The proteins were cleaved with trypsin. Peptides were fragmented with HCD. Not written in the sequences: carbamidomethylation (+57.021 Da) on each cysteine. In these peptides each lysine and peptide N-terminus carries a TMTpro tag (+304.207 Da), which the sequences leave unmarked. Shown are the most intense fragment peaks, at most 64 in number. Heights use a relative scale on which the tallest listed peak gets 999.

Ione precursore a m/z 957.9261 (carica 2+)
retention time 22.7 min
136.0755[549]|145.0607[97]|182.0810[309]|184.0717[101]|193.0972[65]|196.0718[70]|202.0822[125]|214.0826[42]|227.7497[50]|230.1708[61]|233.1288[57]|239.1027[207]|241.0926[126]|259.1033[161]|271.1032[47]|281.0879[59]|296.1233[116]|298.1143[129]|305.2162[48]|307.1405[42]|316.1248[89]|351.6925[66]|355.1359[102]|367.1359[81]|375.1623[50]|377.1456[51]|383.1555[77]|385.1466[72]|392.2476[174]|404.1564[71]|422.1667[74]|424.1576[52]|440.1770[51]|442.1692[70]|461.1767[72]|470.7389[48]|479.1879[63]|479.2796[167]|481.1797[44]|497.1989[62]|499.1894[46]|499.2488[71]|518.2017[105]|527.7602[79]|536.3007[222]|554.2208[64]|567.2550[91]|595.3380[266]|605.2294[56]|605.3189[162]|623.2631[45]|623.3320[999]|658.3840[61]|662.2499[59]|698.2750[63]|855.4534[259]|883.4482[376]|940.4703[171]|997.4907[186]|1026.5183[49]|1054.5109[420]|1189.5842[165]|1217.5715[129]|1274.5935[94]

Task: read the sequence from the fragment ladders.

The precursor's neutral mass is 1913.838 Da, given m/z 957.9261 and charge 2+.

The y ladder begins at 19.018 (water plus a proton) and is read from the C-terminus:
y1 182.0810: +163.0632 = Y
y2 239.1027: +57.0217 = G
y3 296.1233: +57.0206 = G
y4 383.1555: +87.0322 = S
y5 440.1770: +57.0215 = G
y6 497.1989: +57.0219 = G
y7 554.2208: +57.0219 = G
y9 698.2750: +144.0542 = a gap that fits G + S (order open)
Step from the final y ion to the whole peptide (MH+): 1216.57 = an unresolved gap

b ions, from the N-terminus, starting at a proton (1.007):
b1 392.2476: +391.2403 = S with the terminal +304.21
b2 479.2796: +87.0320 = S
b3 536.3007: +57.0211 = G
b4 623.3320: +87.0313 = S
b6 883.4482: +260.1162 = a gap that fits L/I + M(+15.99), or P + Y (order open)
b7 940.4703: +57.0221 = G
b8 997.4907: +57.0204 = G
b9 1054.5109: +57.0202 = G
b10 1217.5715: +163.0606 = Y
b11 1274.5935: +57.0220 = G

Joining the ladders at b 1274.5935 and y 554.2208: 87.04 = S

These singly charged ions give only part of the sequence: SSGS<260.1162>GGGYGSGGGSGGY.

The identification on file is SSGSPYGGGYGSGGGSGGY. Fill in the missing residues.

PY weighs 260.116, for the gap of 260.1162.
Whole peptide: calculated 1913.835 Da, measured 1913.838.

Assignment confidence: very high
Marked peaks: 136.08 immonium Y, 145.06 internal-SG, 182.08 y1, 184.07 internal-GSG-H2O, 202.08 internal-GSG, 239.10 y2, 259.10 internal-GSGG, 296.12 y3, 305.22 tag ion, 383.16 y4, 392.25 b1, 422.17 y5-H2O, 440.18 y5, 479.19 y6-H2O, 479.28 b2, 497.20 y6, 536.30 b3, 554.22 y7, 595.34 a4, 605.32 b4-H2O, 623.33 b4, 698.28 y9, 855.45 a6, 883.45 b6, 940.47 b7, 997.49 b8, 1026.52 a9, 1054.51 b9, 1189.58 a10, 1217.57 b10, 1274.59 b11